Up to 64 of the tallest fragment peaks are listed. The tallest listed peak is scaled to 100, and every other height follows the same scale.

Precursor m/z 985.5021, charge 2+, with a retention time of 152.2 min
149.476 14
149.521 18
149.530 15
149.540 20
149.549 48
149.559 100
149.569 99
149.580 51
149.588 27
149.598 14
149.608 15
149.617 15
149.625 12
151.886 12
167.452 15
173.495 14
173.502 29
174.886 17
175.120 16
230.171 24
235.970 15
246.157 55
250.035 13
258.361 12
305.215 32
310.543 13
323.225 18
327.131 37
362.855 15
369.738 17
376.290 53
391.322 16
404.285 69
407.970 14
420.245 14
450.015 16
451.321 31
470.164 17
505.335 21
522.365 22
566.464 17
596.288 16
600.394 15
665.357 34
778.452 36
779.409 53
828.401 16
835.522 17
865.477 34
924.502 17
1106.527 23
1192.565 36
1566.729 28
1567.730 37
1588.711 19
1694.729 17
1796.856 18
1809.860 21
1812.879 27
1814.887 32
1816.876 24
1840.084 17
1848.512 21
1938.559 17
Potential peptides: {"[TMTpro]-VTC[Carbamidomethyl]ISPNDVSFAEAR": "99%"}
Error: -0.2 ppm | Bond coverage: 7 of 14 | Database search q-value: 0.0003 | Protein: Tubulin-specific chaperone D (Tbcd, Q8BYA0) | Species: Mus musculus | Measured neutral mass: 1968.990 Da
Annotated peaks:
- y1, 175.120
- y2, 246.157
- intact tag, 305.215
- internal PND, 327.131
- a1, 376.290
- b1, 404.285
- b2, 505.335
- b4, 778.452
- y7, 779.409
- b5, 865.477
- y11, 1192.565
- y14, 1566.729
- y14 M+1, 1567.730

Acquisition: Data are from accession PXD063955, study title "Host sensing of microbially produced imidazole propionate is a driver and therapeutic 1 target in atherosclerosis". The sample is from Mus musculus. The protein sample was treated with trypsin for digestion. Fragment spectra were generated by HCD and measured on Orbitrap Fusion.